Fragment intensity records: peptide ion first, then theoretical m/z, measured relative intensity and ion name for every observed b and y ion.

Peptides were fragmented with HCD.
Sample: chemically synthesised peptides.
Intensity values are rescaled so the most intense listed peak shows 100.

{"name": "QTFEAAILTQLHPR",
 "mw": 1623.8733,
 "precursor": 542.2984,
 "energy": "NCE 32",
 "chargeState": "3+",
 "msms": {"175.119": [12, "y1"], "205.119": [3, "y3^2+"], "230.114": [18, "b2"], "261.661": [2, "y4^2+"], "272.172": [68, "y2"], "325.690": [4, "y5^2+"], "376.214": [25, "y6^2+"], "409.231": [46, "y3"], "432.756": [31, "y7^2+"], "489.298": [19, "y8^2+"], "522.315": [44, "y4"], "524.817": [20, "y9^2+"], "560.335": [25, "y10^2+"], "577.262": [3, "b5"], "624.857": [11, "y11^2+"], "648.299": [6, "b6"], "650.373": [45, "y5"], "698.391": [8, "y12^2+"], "748.915": [3, "y13^2+"], "751.421": [100, "y6"], "761.383": [4, "b7"], "864.505": [64, "y7"], "977.589": [15, "y8"], "1048.626": [8, "y9"], "1119.663": [8, "y10"]}}

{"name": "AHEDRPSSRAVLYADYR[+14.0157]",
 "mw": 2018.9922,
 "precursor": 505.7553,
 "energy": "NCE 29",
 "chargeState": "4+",
 "msms": {"189.135": [4, "y1"], "209.103": [34, "b2"], "305.141": [5, "b5^2+"], "338.146": [4, "b3"], "346.169": [1, "b9^3+"], "351.166": [1, "y5^2+"], "352.198": [96, "y2"], "440.565": [7, "b12^3+"], "467.225": [9, "y3"], "471.249": [6, "y12^3+"], "494.920": [7, "b13^3+"], "518.599": [4, "b14^3+"], "523.283": [13, "y13^3+"], "538.262": [16, "y4"], "556.941": [39, "b15^3+"], "561.625": [15, "y14^3+"], "603.802": [5, "b11^2+"], "604.639": [100, "y15^3+"], "650.326": [16, "y16^3+"], "660.344": [18, "b12^2+"], "701.325": [11, "y5"], "706.370": [13, "y12^2+"], "741.876": [11, "b13^2+"], "777.395": [2, "b14^2+"], "814.409": [2, "y6"], "834.908": [4, "b15^2+"]}}

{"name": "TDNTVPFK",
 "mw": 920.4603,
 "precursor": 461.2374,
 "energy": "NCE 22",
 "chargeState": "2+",
 "msms": {"147.113": [10, "y1"], "217.082": [73, "b2"], "294.181": [6, "y2"], "331.125": [7, "b3"], "353.200": [3, "y6^2+"], "391.234": [100, "y3"], "410.714": [3, "y7^2+"], "432.173": [12, "b4"], "490.302": [19, "y4"], "531.241": [11, "b5"], "591.350": [23, "y5"], "705.393": [94, "y6"], "820.420": [22, "y7"]}}

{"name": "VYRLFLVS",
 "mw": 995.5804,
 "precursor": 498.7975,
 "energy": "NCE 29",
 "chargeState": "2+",
 "msms": {"106.050": [10, "y1"], "205.118": [10, "y2"], "340.200": [4, "b5^2+"], "396.742": [2, "b6^2+"], "419.240": [4, "b3"], "532.324": [3, "b4"], "679.393": [19, "b5"], "734.456": [2, "y6"], "792.477": [100, "b6"], "891.545": [17, "b7"], "897.519": [2, "y7"]}}

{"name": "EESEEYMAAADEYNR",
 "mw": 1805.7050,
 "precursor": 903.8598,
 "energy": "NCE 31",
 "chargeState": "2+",
 "msms": {"175.119": [8, "y1"], "259.092": [27, "b2"], "289.162": [6, "y2"], "346.124": [29, "b3"], "452.225": [14, "y3"], "475.167": [7, "b4"], "581.268": [39, "y4"], "604.210": [8, "b5"], "696.295": [26, "y5"], "767.332": [45, "y6"], "838.369": [73, "y7"], "898.313": [1, "b7"], "909.406": [100, "y8"], "1040.447": [85, "y9"], "1203.510": [61, "y10"], "1332.552": [23, "y11"], "1461.595": [6, "y12"], "1548.627": [10, "y13"]}}

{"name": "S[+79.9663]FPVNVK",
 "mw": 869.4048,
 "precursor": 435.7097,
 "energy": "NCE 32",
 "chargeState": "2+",
 "msms": {"147.113": [12, "y1"], "246.181": [4, "y2"], "278.676": [73, "y5^2+"], "352.211": [1, "y6^2+"], "360.224": [24, "y3"], "459.293": [19, "y4"], "556.345": [100, "y5"], "703.414": [4, "y6"]}}

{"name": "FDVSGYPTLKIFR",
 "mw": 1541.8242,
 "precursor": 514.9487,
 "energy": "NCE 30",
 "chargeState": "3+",
 "msms": {"175.119": [1, "y1"], "263.103": [58, "b2"], "322.187": [2, "y2"], "338.729": [2, "y5^2+"], "362.171": [2, "b3"], "389.253": [2, "y6^2+"], "435.271": [3, "y3"], "437.779": [82, "y7^2+"], "519.311": [14, "y8^2+"], "547.821": [15, "y9^2+"], "563.366": [22, "y4"], "591.338": [60, "y10^2+"], "640.872": [46, "y11^2+"], "669.288": [5, "b6"], "676.450": [17, "y5"], "698.385": [30, "y12^2+"], "777.498": [17, "y6"], "874.551": [100, "y7"], "1037.614": [3, "y8"], "1094.636": [6, "y9"], "1181.668": [8, "y10"]}}

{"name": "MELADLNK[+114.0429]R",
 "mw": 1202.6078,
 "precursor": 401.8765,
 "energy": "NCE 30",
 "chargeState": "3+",
 "msms": {"175.119": [43, "y1"], "209.132": [2, "y2^2+"], "261.090": [100, "b2"], "266.154": [1, "y3^2+"], "322.696": [9, "y4^2+"], "374.174": [28, "b3"], "380.209": [5, "y5^2+"], "417.257": [46, "y2"], "445.212": [7, "b4"], "472.270": [3, "y7^2+"], "531.300": [87, "y3"], "560.238": [15, "b5"], "644.384": [53, "y4"], "759.411": [79, "y5"], "830.448": [76, "y6"]}}

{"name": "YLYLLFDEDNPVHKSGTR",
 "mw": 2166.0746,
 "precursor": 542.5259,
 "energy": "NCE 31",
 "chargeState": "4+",
 "msms": {"175.119": [15, "y1"], "276.167": [1, "y2"], "277.155": [88, "b2"], "294.503": [2, "y8^3+"], "333.188": [9, "y3"], "343.191": [22, "y6^2+"], "392.725": [2, "y7^2+"], "420.220": [34, "y4"], "440.218": [57, "b3"], "441.251": [45, "y8^2+"], "452.216": [1, "y12^3+"], "498.273": [38, "y9^2+"], "548.315": [30, "y5"], "553.302": [32, "b4"], "555.786": [37, "y10^2+"], "612.305": [9, "b15^3+"], "620.307": [56, "y11^2+"], "666.386": [14, "b5"], "677.821": [100, "y12^2+"], "685.374": [38, "y6"], "751.355": [53, "y13^2+"], "784.442": [8, "y7"], "807.897": [38, "y14^2+"], "864.439": [8, "y15^2+"], "881.495": [24, "y8"], "995.538": [5, "y9"], "1110.565": [1, "y10"]}}

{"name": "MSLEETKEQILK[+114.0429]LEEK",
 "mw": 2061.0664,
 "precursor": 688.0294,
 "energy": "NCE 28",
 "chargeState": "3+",
 "msms": {"147.113": [26, "y1"], "219.080": [56, "b2"], "276.155": [23, "y2"], "332.164": [11, "b3"], "380.714": [2, "y5^2+"], "405.198": [13, "y3"], "437.256": [14, "y6^2+"], "461.206": [10, "b4"], "493.798": [4, "y7^2+"], "518.282": [30, "y4"], "538.750": [12, "b9^2+"], "590.249": [3, "b5"], "595.292": [4, "b10^2+"], "622.348": [2, "y9^2+"], "686.396": [13, "y10^2+"], "691.297": [2, "b6"], "736.920": [31, "y11^2+"], "760.420": [41, "y5"], "772.903": [2, "b12^2+"], "819.392": [2, "b7"], "829.445": [1, "b13^2+"], "865.962": [90, "y13^2+"], "873.504": [41, "y6"], "893.966": [2, "b14^2+"], "922.504": [81, "y14^2+"], "958.488": [4, "b15^2+"], "966.020": [100, "y15^2+"], "986.588": [12, "y7"], "1076.493": [11, "b9"], "1114.647": [8, "y8"], "1189.577": [6, "b10"], "1243.689": [10, "y9"], "1302.661": [2, "b11"], "1371.784": [2, "y10"]}}

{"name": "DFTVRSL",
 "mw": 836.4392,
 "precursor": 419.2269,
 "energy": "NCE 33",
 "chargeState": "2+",
 "msms": {"132.102": [1, "y1"], "219.134": [2, "y2"], "263.103": [9, "b2"], "353.680": [2, "b6^2+"], "364.150": [2, "b3"], "375.235": [14, "y3"], "474.303": [33, "y4"], "575.351": [100, "y5"], "722.420": [1, "y6"]}}

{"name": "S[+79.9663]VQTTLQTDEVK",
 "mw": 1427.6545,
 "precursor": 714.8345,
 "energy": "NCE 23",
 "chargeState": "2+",
 "msms": {"147.113": [16, "y1"], "246.181": [10, "y2"], "267.074": [5, "b2"], "375.224": [7, "y3"], "395.133": [19, "b3"], "490.251": [11, "y4"], "496.180": [10, "b4"], "581.801": [78, "y10^2+"], "591.298": [28, "y5"], "631.335": [2, "y11^2+"], "719.357": [53, "y6"], "832.441": [54, "y7"], "838.371": [4, "b7"], "933.489": [58, "y8"], "939.418": [3, "b8"], "1034.536": [100, "y9"], "1162.595": [14, "y10"]}}

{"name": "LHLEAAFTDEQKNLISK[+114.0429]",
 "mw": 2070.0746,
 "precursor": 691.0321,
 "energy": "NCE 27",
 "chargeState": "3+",
 "msms": {"251.150": [59, "b2"], "261.156": [43, "y1"], "318.179": [2, "b6^2+"], "348.188": [100, "y2"], "364.234": [19, "b3"], "442.237": [1, "b8^2+"], "461.272": [11, "y3"], "493.277": [8, "b4"], "537.301": [1, "y8^2+"], "564.314": [9, "b5"], "574.356": [3, "y4"], "635.351": [22, "b6"], "645.338": [2, "y10^2+"], "688.399": [4, "y5"], "692.349": [4, "b12^2+"], "718.873": [1, "y11^2+"], "749.370": [22, "b13^2+"], "754.391": [3, "y12^2+"], "782.420": [15, "b7"], "789.910": [2, "y13^2+"], "805.912": [30, "b14^2+"], "816.494": [8, "y6"], "854.431": [17, "y14^2+"], "862.454": [17, "b15^2+"], "883.467": [8, "b8"], "905.970": [7, "b16^2+"], "910.973": [13, "y15^2+"], "944.552": [4, "y7"], "979.503": [3, "y16^2+"], "998.494": [8, "b9"], "1073.595": [2, "y8"], "1127.537": [6, "b10"], "1188.622": [4, "y9"], "1255.595": [8, "b11"], "1289.670": [3, "y10"], "1436.738": [1, "y11"]}}